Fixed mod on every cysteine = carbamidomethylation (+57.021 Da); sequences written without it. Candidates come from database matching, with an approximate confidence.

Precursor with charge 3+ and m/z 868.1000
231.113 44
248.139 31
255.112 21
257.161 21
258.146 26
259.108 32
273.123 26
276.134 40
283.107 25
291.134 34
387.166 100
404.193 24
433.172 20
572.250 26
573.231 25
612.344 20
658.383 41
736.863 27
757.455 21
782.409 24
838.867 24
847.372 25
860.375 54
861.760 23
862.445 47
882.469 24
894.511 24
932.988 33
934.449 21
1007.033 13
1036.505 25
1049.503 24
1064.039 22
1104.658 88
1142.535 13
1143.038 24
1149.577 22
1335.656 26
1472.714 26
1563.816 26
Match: QFQADFTSLSDQEPLHVAQALQK at M+1
ID confidence: 0.85
Molecular formula: C115H177N31O38
Explained intensity: 54%
Backbone bonds with an ion: 10 of 22
Organism: Homo sapiens
Stretches of unproven order: Q1-F2, D5-F6, S8-L9, S10-E13, P14-L15, A18-K23
Annotated peaks:
a2	248.14
y2-H2O	257.16
y2-NH3	258.15
b2-NH3	259.11
b2	276.13
b3-NH3	387.17
b3	404.19
b5-H2O	572.25
b5-NH3	573.23
y6	658.38
y7	757.46
y14^2+	782.41
precursor-H2O^3+	861.76
y16^2+	882.47
y8	894.51
y17^2+	932.99
y19^2+	1064.04
y10	1104.66
y14	1563.82

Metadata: The sample was sourced from Homo sapiens. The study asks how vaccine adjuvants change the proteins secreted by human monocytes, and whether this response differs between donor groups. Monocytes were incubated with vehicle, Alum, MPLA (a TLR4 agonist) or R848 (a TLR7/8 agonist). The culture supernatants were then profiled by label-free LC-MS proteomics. The sample: material: monocyte culture supernatant (secretome); method: SDS-PAGE in-gel digest, nanoLC-MS/MS Q Exactive HCD, label-free. The peptides result from digestion with trypsin. Fragmentation type: HCD.